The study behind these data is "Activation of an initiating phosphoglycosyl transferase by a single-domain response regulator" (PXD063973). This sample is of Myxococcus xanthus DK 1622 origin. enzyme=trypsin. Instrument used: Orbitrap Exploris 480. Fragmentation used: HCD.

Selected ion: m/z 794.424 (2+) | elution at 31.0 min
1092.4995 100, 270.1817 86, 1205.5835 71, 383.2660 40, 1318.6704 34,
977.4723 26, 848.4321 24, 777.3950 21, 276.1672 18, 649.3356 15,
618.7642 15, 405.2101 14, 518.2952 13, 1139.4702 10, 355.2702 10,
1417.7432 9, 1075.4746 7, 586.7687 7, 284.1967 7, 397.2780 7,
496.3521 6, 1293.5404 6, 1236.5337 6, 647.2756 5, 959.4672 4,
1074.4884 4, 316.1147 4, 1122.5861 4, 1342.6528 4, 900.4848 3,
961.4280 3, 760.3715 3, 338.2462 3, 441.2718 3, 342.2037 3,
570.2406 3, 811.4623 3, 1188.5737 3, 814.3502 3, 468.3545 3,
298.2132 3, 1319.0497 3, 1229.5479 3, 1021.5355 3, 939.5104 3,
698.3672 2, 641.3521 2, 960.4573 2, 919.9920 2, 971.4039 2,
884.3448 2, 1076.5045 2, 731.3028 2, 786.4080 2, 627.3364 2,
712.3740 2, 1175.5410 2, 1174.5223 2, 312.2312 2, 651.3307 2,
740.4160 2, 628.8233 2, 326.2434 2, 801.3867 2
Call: AVVLIDEAQMLETR 0.99
Calculated mass: 1586.8338 Da | Bonds covered: 11 of 13 | From protein: General secretion pathway protein A (MXAN_5765, Q1D0C1) | Species: Myxococcus xanthus | Neutral mass: 1586.833 Da
Fragment annotation: y2 276.1672; y3 405.2101; y4 518.2952; y5 649.3356; y6 777.3950; y7 848.4321; y8 977.4723; y9 1092.4995; y10 1205.5835; y11 1318.6704; y12 1417.7432; b3 270.1817; b4 383.2660; b5 496.3521; b7 740.4160; b8 811.4623; b9 939.5104; y6-NH3 760.3715; y8-H2O 959.4672; y8-NH3 960.4573; y9-H2O 1074.4884; y9-NH3 1075.4746; y11-NH3(2+) 651.3307; a4 355.2702; a5 468.3545; int(VVL) 312.2312; int(DEA) 316.1147; int(VLI) 326.2434; int(LID) 342.2037; int(VLID) 441.2718